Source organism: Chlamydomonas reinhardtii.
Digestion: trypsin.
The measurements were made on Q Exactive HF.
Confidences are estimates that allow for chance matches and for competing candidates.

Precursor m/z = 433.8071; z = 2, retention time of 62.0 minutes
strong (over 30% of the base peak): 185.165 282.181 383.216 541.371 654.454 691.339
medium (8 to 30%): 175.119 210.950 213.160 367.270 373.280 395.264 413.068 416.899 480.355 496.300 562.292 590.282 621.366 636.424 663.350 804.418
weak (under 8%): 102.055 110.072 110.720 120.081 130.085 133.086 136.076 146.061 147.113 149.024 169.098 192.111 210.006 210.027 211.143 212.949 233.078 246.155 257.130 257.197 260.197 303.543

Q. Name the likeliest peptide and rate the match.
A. LVLPALLK [98%]

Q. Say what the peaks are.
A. 130.085 [y1-NH3]; 147.113 [y1]; 185.165 [a2]; 213.160 [b2]; 260.197 [y2]; 282.181 [internal LPA]; 373.280 [y3]; 395.264 [internal LPAL]; 541.371 [y5]; 654.454 [y6]